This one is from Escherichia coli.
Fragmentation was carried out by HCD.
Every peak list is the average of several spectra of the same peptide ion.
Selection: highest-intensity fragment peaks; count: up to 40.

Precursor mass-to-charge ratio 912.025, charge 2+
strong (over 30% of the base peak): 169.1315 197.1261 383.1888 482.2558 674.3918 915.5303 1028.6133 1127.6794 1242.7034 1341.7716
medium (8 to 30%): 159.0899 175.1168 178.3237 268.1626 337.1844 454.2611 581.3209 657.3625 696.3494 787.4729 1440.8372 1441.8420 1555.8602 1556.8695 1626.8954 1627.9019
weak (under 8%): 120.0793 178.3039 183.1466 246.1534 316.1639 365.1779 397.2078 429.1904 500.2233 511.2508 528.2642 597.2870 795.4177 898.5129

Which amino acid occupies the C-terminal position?
R = arginine.

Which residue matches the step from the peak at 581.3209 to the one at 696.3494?
Gap 115.0285: aspartate (D), residue mass 115.0269.

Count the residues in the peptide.
A total of 17 residues.

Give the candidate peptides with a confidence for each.
PVADVVDVIQLPAFLAR
Posterior probability: 99%

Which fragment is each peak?
b(4) 383.1888, y(11) 1242.7034, a(2) 169.1315, y(9) 1028.6133, y(12) 1341.7716, y(6) 674.3918, b(2) 197.1261, y(8) 915.5303, b(5) 482.2558, y(10) 1127.6794, b(3) 268.1626, a(5) 454.2611, b(7) 696.3494, y(7) 787.4729, y(15) iso1 1627.9019, y(15) 1626.8954, y(13) iso1 1441.8420, y(1) 175.1168, y(14) iso1 1556.8695, y(13) 1440.8372, y(14) 1555.8602, b(6) 581.3209, y(6)-NH3 657.3625, b(8) 795.4177, immonium F 120.0793, b(4)-H2O 365.1779, internal DVVD 429.1904, y(2) 246.1534, internal PAF 316.1639

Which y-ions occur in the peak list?
y1, y2, y6, y7, y8, y9, y10, y11, y12, y13, y14 and y15.

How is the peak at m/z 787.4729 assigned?
Ion y(7) is the peak at m/z 787.4729: the last 7 residues (LPAFLAR), charge 1+.

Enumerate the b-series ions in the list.
b2, b3, b4, b5, b6, b7 and b8.